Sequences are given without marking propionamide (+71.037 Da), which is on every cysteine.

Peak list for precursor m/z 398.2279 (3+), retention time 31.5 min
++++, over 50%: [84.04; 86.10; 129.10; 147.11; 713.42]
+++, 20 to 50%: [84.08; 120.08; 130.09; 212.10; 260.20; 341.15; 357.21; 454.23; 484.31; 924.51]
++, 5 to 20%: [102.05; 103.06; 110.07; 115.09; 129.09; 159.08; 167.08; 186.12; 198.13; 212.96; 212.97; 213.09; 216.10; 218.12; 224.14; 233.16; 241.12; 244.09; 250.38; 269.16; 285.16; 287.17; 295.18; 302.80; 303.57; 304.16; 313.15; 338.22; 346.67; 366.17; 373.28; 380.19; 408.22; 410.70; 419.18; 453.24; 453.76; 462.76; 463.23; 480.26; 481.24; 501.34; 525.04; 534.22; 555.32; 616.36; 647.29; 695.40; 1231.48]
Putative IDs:
1. T[Dehydrated]GKPNPDQLLK, highly likely, 90%
Modifications: dehydration on T1
Calculated mass: 1191.6612 Da
Error: +0.6 ppm
Intensity explained: 63%
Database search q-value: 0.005
Protein match: 3-hydroxyanthranilate 3,4-dioxygenase (HAAO, Q0VCA8)
Order taken from the database: G2-K3, P4-N5
Assignments:
ion	m/z
imm. Q-17	84.04
imm. K-17	84.08
imm. L/I	86.10
y1-18	129.10
y1-17	130.09
y1	147.11
y2	260.20
b3	269.16
int(PDQ)	341.15
b7(2+)	346.67
y6(2+)	357.21
y3	373.28
b8(2+)	410.70
y8-18(2+)	453.76
y8(2+)	462.76
b5-17	463.23
b5	480.26
y4-17	484.31
y4	501.34
y10(2+)	555.32
y5	616.36
y6-18	695.40
y6	713.42
y8	924.51

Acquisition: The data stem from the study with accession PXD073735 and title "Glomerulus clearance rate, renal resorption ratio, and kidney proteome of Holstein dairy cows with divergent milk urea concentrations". Organism: Bos taurus. Conditions of this sample: strain: German Holstein; material: kidney cortex and medulla; medium: total mixed ration, 15% crude protein. The protein sample was treated with trypsin for digestion. Mass spectrometer: Q Exactive HF.